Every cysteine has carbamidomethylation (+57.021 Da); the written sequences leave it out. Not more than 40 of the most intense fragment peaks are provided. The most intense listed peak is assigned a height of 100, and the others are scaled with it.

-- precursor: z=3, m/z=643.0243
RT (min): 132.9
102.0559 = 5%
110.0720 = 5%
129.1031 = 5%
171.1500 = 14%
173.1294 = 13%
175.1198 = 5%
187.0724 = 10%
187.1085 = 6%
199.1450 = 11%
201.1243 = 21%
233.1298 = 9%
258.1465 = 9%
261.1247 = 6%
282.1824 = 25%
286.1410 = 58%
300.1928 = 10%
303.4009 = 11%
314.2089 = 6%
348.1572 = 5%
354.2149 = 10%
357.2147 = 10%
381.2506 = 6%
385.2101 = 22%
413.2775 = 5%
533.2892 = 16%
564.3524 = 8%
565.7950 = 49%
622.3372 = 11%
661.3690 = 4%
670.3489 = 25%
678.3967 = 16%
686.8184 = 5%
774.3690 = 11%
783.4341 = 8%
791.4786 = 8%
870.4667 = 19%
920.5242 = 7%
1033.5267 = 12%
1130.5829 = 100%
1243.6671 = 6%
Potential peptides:
1) ADVVVSLLPYSLHGMVAR (confident)
Theoretical neutral mass: 1926.0397 Da; Mass error: +5.9 ppm
Peaks accounted for: immonium H 110.0720; internal VV-CO 171.1500; internal SL-CO 173.1294; y1 175.1198; b2 187.0724; internal VS 187.1085; internal VV 199.1450; internal SL 201.1243; internal PY-CO 233.1298; a3 258.1465; internal PY 261.1247; internal VSL-H2O 282.1824; b3 286.1410; internal VSL 300.1928; internal SLL 314.2089; internal PYS 348.1572; a4 357.2147; b4 385.2101; internal VSLL 413.2775; y5 533.2892; y10^2+ 565.7950; y11^2+ 622.3372; y6 670.3489; y7 783.4341; y8 870.4667; y9 1033.5267; y10 1130.5829; y11 1243.6671

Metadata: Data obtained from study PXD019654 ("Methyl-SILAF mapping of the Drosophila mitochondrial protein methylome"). Taxon: Drosophila melanogaster. Proteolysis was carried out with trypsin. Fragmentation was carried out by HCD.